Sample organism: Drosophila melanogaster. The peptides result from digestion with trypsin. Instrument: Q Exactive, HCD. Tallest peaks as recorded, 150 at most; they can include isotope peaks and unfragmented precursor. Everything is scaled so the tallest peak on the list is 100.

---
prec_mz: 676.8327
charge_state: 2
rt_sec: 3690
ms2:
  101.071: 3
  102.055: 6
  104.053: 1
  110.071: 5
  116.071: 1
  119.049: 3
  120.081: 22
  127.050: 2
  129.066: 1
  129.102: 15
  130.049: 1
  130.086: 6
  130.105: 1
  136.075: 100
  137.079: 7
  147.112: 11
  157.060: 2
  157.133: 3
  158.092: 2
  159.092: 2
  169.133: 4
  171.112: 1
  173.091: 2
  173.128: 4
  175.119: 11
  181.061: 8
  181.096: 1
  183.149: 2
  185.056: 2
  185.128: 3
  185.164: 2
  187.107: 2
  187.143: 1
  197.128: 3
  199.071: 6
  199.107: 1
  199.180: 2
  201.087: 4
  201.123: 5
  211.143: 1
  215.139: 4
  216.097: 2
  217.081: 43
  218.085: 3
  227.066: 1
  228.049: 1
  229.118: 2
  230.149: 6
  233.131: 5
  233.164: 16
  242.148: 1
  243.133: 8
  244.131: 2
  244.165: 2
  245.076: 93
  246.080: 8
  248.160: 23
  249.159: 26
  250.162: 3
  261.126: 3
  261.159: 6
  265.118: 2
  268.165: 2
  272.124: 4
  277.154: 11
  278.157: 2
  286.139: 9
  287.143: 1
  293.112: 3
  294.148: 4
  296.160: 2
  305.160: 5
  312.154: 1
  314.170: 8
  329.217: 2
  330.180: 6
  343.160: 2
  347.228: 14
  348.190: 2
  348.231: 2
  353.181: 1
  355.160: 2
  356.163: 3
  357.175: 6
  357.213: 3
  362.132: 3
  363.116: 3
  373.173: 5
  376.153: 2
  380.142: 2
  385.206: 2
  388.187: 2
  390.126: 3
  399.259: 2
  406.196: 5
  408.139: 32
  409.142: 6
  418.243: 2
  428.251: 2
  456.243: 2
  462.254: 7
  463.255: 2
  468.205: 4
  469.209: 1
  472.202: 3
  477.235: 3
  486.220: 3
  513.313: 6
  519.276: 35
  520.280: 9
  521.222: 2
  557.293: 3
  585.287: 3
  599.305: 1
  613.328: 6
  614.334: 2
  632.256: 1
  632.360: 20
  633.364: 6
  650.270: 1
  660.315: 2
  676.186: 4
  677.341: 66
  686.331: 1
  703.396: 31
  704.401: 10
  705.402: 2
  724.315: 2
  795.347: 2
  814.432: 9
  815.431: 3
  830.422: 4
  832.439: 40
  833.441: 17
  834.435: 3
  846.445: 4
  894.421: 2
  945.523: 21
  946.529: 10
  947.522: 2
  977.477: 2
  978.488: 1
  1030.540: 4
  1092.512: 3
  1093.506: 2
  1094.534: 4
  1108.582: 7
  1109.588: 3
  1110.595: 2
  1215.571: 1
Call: DEYLEAIGDVTK - 0.99
Mods: none
Chemical formula: C59H93N13O23
Monoisotopic mass: 1351.6507 Da
Share of listed intensity explained: 70%
Cleavages seen: 10 of 11
What each peak is:
147.112 → y1
248.160 → y2
347.228 → y3
462.254 → y4
519.276 → y5
632.360 → y6
703.396 → y7
832.439 → y8
945.523 → y9
1108.582 → y10
245.076 → b2
408.139 → b3
521.222 → b4
650.270 → b5
129.102 → y1-H2O
130.086 → y1-NH3
230.149 → y2-H2O
329.217 → y3-H2O
814.432 → y8-H2O
227.066 → b2-H2O
390.126 → b3-H2O
632.256 → b5-H2O
217.081 → a2
380.142 → a3
157.133 → int(AI-CO)
171.112 → int(IG)
173.091 → int(EA-CO)
173.128 → int(VT-CO)
185.128 → int(AI)
201.087 → int(EA)
201.123 → int(VT)
215.139 → int(LE-CO)
242.148 → int(AIG)
243.133 → int(LE)
249.159 → int(YL-CO)
265.118 → int(EY-CO)
272.124 → int(GDV)
277.154 → int(YL)
286.139 → int(IGD)
293.112 → int(EY)
296.160 → int(LEA-H2O)
314.170 → int(LEA)
357.175 → int(AIGD)
373.173 → int(GDVT)
385.206 → int(IGDV)
388.187 → int(EYL-H2O)
406.196 → int(EYL)
477.235 → int(YLEA)
102.055 → E immonium
136.075 → Y immonium
130.105 → y1-H2O isotope
137.079 → Y immonium isotope
218.085 → a2 isotope
246.080 → b2 isotope
250.162 → int(YL-CO) isotope
278.157 → int(YL) isotope
287.143 → int(IGD) isotope
348.231 → y3 isotope
409.142 → b3 isotope
463.255 → y4 isotope
520.280 → y5 isotope
633.364 → y6 isotope
704.401 → y7 isotope
705.402 → y7 2nd isotope
815.431 → y8-H2O isotope
833.441 → y8 isotope
946.529 → y9 isotope
1109.588 → y10 isotope
1110.595 → y10 2nd isotope